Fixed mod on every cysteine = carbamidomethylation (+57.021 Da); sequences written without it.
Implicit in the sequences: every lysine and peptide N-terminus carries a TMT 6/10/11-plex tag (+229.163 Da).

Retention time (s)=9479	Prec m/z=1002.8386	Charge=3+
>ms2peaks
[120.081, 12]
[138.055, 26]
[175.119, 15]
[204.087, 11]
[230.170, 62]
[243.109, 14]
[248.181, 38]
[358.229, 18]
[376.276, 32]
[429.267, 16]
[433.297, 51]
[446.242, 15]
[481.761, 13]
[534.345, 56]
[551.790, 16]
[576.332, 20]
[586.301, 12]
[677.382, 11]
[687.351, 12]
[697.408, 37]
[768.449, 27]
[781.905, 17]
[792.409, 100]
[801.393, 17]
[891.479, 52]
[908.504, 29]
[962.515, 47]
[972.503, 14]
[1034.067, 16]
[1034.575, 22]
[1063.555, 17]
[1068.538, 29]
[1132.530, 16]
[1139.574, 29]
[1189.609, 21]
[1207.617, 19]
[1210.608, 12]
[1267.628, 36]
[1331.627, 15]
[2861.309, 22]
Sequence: QAFTDVATGSLGQGLGAACGM[+15.9949]AYTGK (0.99)
Modifications: oxidation on M21
Precursor mass error: -1.8 ppm
Backbone bonds with an ion: 17 of 25
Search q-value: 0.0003
Species: Homo sapiens
Residues whose order the peaks leave open: G9-S10, L11-L15, G16-A18, G20-M21
Annotation:
mz,ion
792.409,b5
230.170,tag ion
534.345,y3
891.479,b6
433.297,y2
962.515,b7
697.408,y4
1267.628,y11-CH4SO
376.276,y1
1139.574,y9-CH4SO
1068.538,y8-CH4SO
908.504,y7-CH4SO
768.449,y5
1189.609,b10-H2O
576.332,b3
1207.617,b10
358.229,b1
1063.555,b8
429.267,b2
1132.530,y8
1331.627,y11
972.503,y7
243.109,int. GQG
1210.608,y10-CH4SO
120.081,imm F
677.382,b4

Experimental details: Taxon: Homo sapiens. Conditions of this sample: material: lung tissue; clinical group: never-smoker lung adenocarcinoma without EGFR or ALK alteration; extract: tryptic peptides, high-pH reversed-phase fraction, global proteome; fraction: 8. Proteins were subjected to digestion with trypsin. Mass spectrometer: Q Exactive. Fragmentation method: HCD.